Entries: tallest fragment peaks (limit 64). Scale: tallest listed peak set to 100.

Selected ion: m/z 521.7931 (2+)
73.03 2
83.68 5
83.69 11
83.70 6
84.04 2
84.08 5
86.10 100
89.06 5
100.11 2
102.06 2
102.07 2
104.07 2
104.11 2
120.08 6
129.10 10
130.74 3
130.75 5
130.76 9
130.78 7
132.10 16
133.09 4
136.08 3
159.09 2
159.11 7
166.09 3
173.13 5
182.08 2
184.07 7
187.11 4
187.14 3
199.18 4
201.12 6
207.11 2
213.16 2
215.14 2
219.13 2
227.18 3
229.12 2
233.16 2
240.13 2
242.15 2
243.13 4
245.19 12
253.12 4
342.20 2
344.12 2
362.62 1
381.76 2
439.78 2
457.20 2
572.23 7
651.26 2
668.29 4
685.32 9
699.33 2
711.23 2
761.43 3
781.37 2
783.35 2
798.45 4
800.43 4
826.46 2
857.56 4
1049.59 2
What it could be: {"VENNDIIIL": "likely, 75%", "IVENNDIII": "unlikely, 25%"}
Observed mass: 1041.572 Da
Fragment matches, assuming the first:
73.03 2 none
83.68 5 none
83.69 11 none
83.70 6 none
84.04 2 imm. E-H2O
84.08 5 none
86.10 100 imm. L/I
89.06 5 none
100.11 2 none
102.06 2 imm. E
102.07 2 none
104.07 2 none
104.11 2 none
120.08 6 none
129.10 10 none
130.74 3 none
130.75 5 none
130.76 9 none
130.78 7 none
132.10 16 y1
133.09 4 none
136.08 3 none
159.09 2 none
159.11 7 none
166.09 3 none
173.13 5 none
182.08 2 none
184.07 7 none
187.11 4 none
187.14 3 none
199.18 4 none
201.12 6 a2
207.11 2 none
213.16 2 none
215.14 2 none
219.13 2 none
227.18 3 y2-H2O
229.12 2 b2
233.16 2 none
240.13 2 none
242.15 2 none
243.13 4 none
245.19 12 y2
253.12 4 none
342.20 2 int DII
344.12 2 int NND
362.62 1 none
381.76 2 none
439.78 2 none
457.20 2 b4
572.23 7 b5
651.26 2 none
668.29 4 b6-NH3
685.32 9 b6
699.33 2 none
711.23 2 none
761.43 3 none
781.37 2 b7-NH3
783.35 2 none
798.45 4 none
800.43 4 none
826.46 2 none
857.56 4 none
1049.59 2 none

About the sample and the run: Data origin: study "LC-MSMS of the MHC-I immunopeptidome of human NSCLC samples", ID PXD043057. The analysed material came from Homo sapiens. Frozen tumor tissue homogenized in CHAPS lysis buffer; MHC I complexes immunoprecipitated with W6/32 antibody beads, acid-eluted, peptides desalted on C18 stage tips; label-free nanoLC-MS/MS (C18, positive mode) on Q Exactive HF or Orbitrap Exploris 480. Sample conditions: material: lung tumor tissue; clinical group: non-small cell lung carcinoma; extract: MHC class I immunoprecipitation (W6/32), eluted peptides. The analysis was done without digesting the sample with a protease.